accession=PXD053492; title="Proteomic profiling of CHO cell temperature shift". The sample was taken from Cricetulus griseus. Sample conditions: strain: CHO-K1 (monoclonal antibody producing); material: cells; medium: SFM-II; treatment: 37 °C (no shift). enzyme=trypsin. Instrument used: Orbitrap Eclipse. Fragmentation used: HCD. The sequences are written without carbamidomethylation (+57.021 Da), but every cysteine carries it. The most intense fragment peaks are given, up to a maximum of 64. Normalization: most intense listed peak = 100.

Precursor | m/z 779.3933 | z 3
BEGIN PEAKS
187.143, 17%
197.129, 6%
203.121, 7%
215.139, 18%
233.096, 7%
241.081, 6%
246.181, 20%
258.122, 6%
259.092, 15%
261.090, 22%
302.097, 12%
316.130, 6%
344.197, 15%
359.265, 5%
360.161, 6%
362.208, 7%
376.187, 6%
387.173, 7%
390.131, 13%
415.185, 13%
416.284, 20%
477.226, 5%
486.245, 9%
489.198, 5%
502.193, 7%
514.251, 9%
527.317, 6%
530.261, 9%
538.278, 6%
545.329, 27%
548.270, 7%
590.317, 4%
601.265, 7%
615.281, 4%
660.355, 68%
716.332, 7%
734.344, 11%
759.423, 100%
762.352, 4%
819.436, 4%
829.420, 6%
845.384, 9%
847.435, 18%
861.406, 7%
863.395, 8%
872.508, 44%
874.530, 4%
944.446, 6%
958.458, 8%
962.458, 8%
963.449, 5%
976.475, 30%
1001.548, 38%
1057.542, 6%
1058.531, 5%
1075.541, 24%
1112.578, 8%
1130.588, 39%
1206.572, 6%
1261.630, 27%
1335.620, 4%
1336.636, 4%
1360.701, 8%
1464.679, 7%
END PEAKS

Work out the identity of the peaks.
759.42 y7, 660.36 y6, 872.51 y8, 1130.59 y10, 1001.55 y9, 976.48 b8, 545.33 y5, 1261.63 y11, 1075.54 b9, 261.09 internal-ME, 246.18 y2, 416.28 y4, 215.14 b2, 847.44 b7, 187.14 a2, 344.20 b3-H2O, 259.09 internal-EE, 390.13 internal-MEE, 302.10 internal-DEG, 1112.58 y10-H2O, 1360.70 y12, 958.46 b8-H2O, 1464.68 b12, 233.10 internal-ME-CO, 502.19 internal-DAWE, 362.21 b3, 241.08 internal-EE-H2O, 316.13 internal-WE, 1057.54 b9-H2O, 527.32 y5-H2O, 376.19 internal-FLD, 197.13 b2-H2O, 829.42 b7-H2O, 1206.57 b10, 258.12 internal-AW, 359.27 y3, 489.20 internal-EVME, 1335.62 b11, 819.44 a7, 590.32 b5

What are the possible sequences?
ITFLDAWEVMEELVDEGLVK
Reliability: 99%

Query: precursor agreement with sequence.
Theoretical m/z 779.3959; mass error -3.3 ppm.

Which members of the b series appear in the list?
b2, b3, b5, b7, b8, b9, b10, b11 and b12.